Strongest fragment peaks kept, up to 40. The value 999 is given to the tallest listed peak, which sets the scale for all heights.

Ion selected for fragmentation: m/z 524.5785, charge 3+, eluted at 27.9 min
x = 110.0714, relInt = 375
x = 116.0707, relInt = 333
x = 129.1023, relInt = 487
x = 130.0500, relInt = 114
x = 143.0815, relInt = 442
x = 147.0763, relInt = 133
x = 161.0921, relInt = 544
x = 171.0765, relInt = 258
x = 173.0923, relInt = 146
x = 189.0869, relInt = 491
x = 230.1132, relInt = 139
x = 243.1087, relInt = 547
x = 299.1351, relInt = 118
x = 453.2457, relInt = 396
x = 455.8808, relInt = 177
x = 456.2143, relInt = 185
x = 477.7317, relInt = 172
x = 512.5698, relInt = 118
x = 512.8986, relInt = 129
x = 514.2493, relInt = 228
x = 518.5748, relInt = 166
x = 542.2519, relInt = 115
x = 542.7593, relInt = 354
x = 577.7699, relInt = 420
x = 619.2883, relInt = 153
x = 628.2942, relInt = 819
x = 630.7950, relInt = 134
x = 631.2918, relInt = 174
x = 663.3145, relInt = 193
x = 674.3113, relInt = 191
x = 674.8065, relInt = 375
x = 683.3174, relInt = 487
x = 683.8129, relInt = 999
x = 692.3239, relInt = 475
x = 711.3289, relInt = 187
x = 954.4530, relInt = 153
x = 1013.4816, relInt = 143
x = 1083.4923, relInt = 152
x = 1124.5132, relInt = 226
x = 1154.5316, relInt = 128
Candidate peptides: {"STQTAEDKEEPLHS": "99%"}
Modified residues: none | Calculated monoisotopic mass: 1570.7111 Da | Mass error: +1.6 ppm | Matched intensity: 64% | Backbone bonds with an ion: 8 of 13 | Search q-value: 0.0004 | From protein: Heat shock protein 75 kDa, mitochondrial (TRAP1, Q12931) | Protein positions: 60-73 | Taxon: Homo sapiens
Assigned peaks: immonium H (110.0714) | a2 (161.0921) | b2-H2O (171.0765) | TA internal (173.0923) | b2 (189.0869) | TQ internal (230.1132) | y2 (243.1087) | b3-H2O (299.1351) | y4 (453.2457) | y8++ (477.7317) | precursor-H2O+++ (518.5748) | y9++ (542.2519) | y10++ (577.7699) | y11-H2O++ (619.2883) | y11++ (628.2942) | y12-H2O++ (683.3174) | y12-NH3++ (683.8129) | y12++ (692.3239) | y6 (711.3289) | y8 (954.4530) | y9 (1083.4923) | y10 (1154.5316)

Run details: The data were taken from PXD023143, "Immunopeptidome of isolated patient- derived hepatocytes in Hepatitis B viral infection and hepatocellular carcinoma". The sample was sourced from Homo sapiens. No protease was added before measurement. MS/MS on Orbitrap Fusion Lumos, fragmentation by HCD.